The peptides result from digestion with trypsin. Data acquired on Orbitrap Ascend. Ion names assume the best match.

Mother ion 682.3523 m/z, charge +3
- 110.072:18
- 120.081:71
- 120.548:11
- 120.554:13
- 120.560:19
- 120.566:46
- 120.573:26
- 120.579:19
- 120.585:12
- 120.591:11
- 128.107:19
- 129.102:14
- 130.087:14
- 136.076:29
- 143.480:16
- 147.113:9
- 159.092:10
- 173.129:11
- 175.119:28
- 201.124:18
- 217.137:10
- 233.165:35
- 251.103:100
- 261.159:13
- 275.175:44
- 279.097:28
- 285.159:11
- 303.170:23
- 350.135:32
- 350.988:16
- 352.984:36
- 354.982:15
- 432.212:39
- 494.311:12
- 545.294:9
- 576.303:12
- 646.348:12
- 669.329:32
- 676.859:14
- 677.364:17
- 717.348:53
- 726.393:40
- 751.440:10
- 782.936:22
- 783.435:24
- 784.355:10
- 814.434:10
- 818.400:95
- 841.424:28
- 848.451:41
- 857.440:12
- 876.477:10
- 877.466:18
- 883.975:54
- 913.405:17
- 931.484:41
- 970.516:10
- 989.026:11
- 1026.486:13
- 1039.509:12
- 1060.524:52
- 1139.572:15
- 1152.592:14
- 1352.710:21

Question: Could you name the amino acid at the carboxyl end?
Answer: That is lysine (K).

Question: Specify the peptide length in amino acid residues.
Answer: Length: 18 residues.

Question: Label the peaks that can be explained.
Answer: 147.11 y1 +K; 876.48 y8; 1039.51 y9 +M[Dioxidation]; 1152.59 y10 +L; 1352.71 y12 +SL; 676.86 y12(2+); 726.39 y13(2+) +V; 782.94 y14(2+) +I; 848.45 y15(2+) +M; 883.98 y16(2+) +A; 279.10 b2 +DY; 350.14 b3 +A; 129.10 y1-18; 130.09 y1-17; 251.10 a2; 136.08 imm. Y; 677.36 y12(2+) 13C; 783.44 y14(2+) 13C

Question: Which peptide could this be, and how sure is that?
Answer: DYAMIVSLLM[Dioxidation]NEVTSAKK (prob. 90%)

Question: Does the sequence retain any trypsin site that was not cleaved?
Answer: The chain stayed uncut after K17, which makes 1.